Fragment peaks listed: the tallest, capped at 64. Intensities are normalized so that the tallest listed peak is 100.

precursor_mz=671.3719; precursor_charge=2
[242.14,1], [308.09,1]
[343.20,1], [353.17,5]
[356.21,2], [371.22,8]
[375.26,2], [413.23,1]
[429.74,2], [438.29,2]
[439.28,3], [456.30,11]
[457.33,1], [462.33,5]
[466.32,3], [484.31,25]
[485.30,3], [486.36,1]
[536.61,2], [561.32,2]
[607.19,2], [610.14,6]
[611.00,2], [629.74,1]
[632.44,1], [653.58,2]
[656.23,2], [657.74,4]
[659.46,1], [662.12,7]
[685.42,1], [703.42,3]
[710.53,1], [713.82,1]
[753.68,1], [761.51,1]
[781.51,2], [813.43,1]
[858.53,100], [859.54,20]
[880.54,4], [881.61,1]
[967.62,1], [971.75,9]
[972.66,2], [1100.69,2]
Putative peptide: AGLEIPEAVSSIR
Conf.: very high
PTMs: none | Elemental formula: C58H100N16O20 | Calculated mass: 1340.7300 Da | Precursor mass error: -0.5 ppm | Intensity explained: 79% | Bond coverage: 6 of 12 | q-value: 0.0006 | Organism: Butyrivibrio fibrisolvens | Measured neutral mass: 1340.729 Da
Fragment assignments: 353.17 = b4-H2O+, 371.22 = b4+, 375.26 = y3+, 429.74 = y8++, 456.30 = a5+, 462.33 = y4+, 466.32 = b5-H2O+, 484.31 = b5+, 485.30 = b5+ iso1, 561.32 = y5+, 781.51 = b8+, 858.53 = y8+, 859.54 = y8+ iso1, 880.54 = b9+, 881.61 = b9+ iso1, 971.75 = y9+, 972.66 = y9+ iso1, 1100.69 = y10+

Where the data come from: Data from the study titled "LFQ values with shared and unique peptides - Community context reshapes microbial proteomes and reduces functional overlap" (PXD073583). Experimental condition: medium: YCFA medium. The enzyme used for digestion was trypsin. The method of fragmentation was CID. MS2 resolution: low (0.5 m/z tolerance).